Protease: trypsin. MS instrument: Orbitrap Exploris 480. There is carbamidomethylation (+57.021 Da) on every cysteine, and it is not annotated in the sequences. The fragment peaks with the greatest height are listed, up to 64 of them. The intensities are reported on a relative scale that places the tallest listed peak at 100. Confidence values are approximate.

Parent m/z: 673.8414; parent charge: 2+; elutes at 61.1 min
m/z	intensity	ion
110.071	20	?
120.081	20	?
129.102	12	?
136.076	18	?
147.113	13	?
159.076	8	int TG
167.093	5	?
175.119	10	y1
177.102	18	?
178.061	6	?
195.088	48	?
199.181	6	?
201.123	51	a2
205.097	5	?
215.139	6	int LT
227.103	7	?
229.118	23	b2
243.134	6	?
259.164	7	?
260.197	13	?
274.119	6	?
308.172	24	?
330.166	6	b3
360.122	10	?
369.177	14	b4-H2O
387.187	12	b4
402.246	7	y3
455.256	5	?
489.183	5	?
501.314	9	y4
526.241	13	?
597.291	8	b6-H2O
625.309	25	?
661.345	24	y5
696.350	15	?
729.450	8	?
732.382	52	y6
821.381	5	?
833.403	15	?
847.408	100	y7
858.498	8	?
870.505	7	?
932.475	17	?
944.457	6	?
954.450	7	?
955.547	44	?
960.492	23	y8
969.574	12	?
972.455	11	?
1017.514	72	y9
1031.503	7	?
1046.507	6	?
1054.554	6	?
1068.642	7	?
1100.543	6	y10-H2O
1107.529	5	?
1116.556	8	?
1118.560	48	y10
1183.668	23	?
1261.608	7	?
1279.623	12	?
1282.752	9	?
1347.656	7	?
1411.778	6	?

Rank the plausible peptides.
DLTGLDACVNLR
Probability: 99%
Probably mixed in: GHIPGAYHVPSYPM[Oxidation]DTPELEQVLK (4+, m/z 674.34): 147.113 is y1, 195.088 is b2, 260.197 is y2, 308.172 is b3, 696.350 is b7, 729.450 is y6, 833.403 is b8, 858.498 is y7, 932.475 is b9, 955.547 is y8, 1116.556 is b11, 1279.623 is b12